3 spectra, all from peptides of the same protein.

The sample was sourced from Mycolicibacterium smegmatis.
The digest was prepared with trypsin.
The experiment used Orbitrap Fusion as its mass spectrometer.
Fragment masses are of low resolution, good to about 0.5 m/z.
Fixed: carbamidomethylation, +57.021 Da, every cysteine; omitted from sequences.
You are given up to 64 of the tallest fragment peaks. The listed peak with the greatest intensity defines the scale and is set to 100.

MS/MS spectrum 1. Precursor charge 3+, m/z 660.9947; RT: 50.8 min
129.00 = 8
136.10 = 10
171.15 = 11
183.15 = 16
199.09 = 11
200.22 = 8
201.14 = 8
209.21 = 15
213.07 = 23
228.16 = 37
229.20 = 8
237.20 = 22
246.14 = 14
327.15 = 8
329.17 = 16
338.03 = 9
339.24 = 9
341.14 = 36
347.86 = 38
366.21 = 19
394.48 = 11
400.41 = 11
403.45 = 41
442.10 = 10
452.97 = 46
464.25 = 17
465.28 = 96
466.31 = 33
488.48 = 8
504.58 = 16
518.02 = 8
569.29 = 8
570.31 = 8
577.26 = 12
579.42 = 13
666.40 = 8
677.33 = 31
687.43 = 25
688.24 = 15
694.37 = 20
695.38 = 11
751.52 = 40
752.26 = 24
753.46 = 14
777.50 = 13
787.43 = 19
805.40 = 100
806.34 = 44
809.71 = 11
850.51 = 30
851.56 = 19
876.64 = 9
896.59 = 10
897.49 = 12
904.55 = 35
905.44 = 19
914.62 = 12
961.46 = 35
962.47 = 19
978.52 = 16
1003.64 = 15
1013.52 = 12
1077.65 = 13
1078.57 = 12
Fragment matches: 209.21 = a2 | 228.16 = y2-H2O | 237.20 = b2 | 246.14 = y2 | 339.24 = b6^2 | 347.86 = y6^2 | 366.21 = b3 | 403.45 = b7^2 | 452.97 = b8^2 | 464.25 = y4 | 465.28 = b4 | 466.31 = b4 isotope | 579.42 = y5 | 677.33 = b6 | 694.37 = y6 | 695.38 = y6 isotope | 751.52 = y7 | 787.43 = b7-H2O | 805.40 = b7 | 806.34 = b7 isotope | 850.51 = y8 | 851.56 = y8 isotope | 904.55 = b8 | 905.44 = b8 isotope | 978.52 = y9 | 1003.64 = b9 | 1077.65 = y10 | 1078.57 = y10 isotope
Candidate: HVEVPDQVVQVGDDAM[Oxidation]VK
Estimated confidence: very high
Other possibilities: nothing close

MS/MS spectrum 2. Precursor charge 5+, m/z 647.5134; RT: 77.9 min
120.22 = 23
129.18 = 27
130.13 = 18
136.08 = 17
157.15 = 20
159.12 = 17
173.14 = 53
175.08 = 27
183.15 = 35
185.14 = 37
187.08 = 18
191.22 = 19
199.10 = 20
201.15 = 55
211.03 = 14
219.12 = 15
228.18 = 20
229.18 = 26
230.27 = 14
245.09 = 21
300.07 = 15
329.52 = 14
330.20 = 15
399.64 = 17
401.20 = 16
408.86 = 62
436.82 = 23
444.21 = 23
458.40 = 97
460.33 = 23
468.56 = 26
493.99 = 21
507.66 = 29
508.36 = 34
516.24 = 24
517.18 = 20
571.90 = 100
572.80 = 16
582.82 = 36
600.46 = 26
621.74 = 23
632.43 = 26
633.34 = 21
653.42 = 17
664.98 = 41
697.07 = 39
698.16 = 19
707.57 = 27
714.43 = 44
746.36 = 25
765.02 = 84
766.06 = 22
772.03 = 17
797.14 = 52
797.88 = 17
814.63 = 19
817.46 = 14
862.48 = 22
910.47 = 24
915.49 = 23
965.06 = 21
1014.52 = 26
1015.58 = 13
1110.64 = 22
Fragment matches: 157.15 = y1-H2O | 175.08 = y1 | 408.86 = b7^2 | 458.40 = b8^2 | 460.33 = y3 | 571.90 = b10^2 | 582.82 = y9^2 | 600.46 = b5 | 632.43 = y10^2 | 664.98 = y17^3 | 697.07 = y11^2 | 707.57 = b13^2 | 746.36 = y12^2 | 772.03 = b14^2 | 797.14 = y13^2 | 915.49 = b8 | 1014.52 = b9 | 1015.58 = b9 isotope | 1110.64 = y19^2
Candidate: HIDHPSEVVQVGDEVTVEVLDVDM[Oxidation]DRER
Estimated confidence: very high
Other possibilities: nothing close

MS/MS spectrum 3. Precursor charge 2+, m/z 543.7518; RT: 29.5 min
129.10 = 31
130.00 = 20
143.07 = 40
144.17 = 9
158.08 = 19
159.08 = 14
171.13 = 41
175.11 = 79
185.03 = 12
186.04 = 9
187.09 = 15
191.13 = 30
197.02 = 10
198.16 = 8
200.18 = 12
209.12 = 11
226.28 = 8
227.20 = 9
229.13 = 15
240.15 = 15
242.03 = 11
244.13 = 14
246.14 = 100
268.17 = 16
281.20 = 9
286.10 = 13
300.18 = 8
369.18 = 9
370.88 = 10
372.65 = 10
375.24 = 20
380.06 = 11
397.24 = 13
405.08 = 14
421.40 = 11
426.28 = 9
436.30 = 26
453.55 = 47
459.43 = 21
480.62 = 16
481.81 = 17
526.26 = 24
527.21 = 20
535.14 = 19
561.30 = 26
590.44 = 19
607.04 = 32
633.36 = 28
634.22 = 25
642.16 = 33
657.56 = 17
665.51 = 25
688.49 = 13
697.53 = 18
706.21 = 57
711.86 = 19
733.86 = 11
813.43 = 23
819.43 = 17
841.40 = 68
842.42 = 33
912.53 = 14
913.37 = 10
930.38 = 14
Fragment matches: 158.08 = y1-NH3 | 159.08 = imm. W | 175.11 = y1 | 229.13 = y2-NH3 | 240.15 = a2 | 246.14 = y2 | 268.17 = b2 | 281.20 = y4^2 | 369.18 = a3 | 375.24 = y3 | 397.24 = b3 | 526.26 = b4 | 561.30 = y4 | 819.43 = y6 | 841.40 = b6 | 842.42 = b6 isotope | 912.53 = b7 | 913.37 = b7 isotope
Candidate: [Gln->pyro-Glu]-QREEWEAR
Estimated confidence: very high
Other possibilities: nothing close

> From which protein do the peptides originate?
Small ribosomal subunit protein bS1 (rpsA, A0QYY6).

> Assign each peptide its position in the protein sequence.
HIDHPSEVVQVGDEVTVEVLDVDMDRER (244-271), HVEVPDQVVQVGDDAMVK (330-347), QREEWEAR (410-417).

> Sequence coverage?
The covered part amounts to 54 of 479 residues (11%).